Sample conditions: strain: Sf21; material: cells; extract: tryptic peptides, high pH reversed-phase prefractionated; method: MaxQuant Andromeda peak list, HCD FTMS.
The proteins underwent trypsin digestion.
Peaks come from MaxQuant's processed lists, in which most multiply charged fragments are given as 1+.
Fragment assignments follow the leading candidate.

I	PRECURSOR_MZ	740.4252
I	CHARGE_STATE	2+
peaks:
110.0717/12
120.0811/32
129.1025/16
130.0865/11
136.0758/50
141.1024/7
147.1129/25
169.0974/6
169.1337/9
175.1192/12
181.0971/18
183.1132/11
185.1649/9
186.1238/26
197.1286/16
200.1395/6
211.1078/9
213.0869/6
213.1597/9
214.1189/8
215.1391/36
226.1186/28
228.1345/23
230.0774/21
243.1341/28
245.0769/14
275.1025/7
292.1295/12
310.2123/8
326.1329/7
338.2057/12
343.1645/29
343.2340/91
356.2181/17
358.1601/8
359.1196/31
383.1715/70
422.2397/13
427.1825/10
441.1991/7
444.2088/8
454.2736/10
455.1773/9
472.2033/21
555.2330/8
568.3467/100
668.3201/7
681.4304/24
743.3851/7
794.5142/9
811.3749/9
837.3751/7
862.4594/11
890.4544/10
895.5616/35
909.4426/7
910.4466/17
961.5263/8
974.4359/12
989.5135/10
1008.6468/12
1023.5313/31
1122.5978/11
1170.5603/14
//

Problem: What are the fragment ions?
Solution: y1-H2O at 129.10, y1-NH3 at 130.09, y1 at 147.11, a2 at 200.14, b2-NH3 at 211.11, b2 at 228.13, b3-NH3 at 326.13, b3 at 343.16, y3 at 343.23, int DEI at 358.16, int NDE at 359.12, int PQPV at 422.24, a4 at 444.21, b4-NH3 at 455.18, b4 at 472.20, y5 at 568.35, b6-H2O at 668.32, y6 at 681.43, y7 at 794.51, y8 at 895.56, y9 at 1008.65

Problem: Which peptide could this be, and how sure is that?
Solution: INDEITIIPQPVK
Estimated confidence: near certain